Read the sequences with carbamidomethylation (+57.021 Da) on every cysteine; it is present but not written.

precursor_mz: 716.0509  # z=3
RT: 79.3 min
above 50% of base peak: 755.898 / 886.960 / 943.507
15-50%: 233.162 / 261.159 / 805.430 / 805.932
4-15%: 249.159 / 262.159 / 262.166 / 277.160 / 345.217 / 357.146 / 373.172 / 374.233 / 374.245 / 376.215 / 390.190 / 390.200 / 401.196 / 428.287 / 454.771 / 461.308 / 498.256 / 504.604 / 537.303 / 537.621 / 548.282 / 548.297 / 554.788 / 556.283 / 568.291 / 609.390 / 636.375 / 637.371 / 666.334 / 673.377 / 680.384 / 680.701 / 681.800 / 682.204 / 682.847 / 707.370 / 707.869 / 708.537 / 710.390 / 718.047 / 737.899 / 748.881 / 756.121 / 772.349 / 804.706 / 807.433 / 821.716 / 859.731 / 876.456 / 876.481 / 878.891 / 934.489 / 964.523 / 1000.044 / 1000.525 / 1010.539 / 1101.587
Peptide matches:
* FLLYVPELAHSPLYIQDK, probability 0.99
PTMs: none
Intensity explained: 59%
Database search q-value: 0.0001
Peak annotations: 233.162: a2; 261.159: b2; 373.172: y3-NH3; 374.245: b3; 390.200: y3; 537.303: b4; 548.282: int. PELAH; 636.375: b5; 666.334: y5; 707.370: y12 2+; 707.869: y12 2+ M+1; 710.390: parent-NH3 3+; 755.898: y13 2+; 805.430: y14 2+; 876.481: y7; 886.960: y15 2+; 934.489: b16-NH3 2+; 943.507: y16 2+; 1000.044: y17 2+; 1000.525: b17 2+

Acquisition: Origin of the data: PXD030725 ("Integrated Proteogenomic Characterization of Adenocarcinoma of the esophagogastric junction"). Sample origin: Homo sapiens. Proteomic and phosphoproteomic profiling of esophagogastric junction adenocarcinoma tumors and paired normal adjacent tissues from patients. The design supports tumor versus normal adjacent tissue comparisons and comparison of proteomic subtypes among tumors. Conditions of this sample: material: esophagogastric junction tissue. The peptides come from proteins digested with trypsin. Data were collected on autoflex.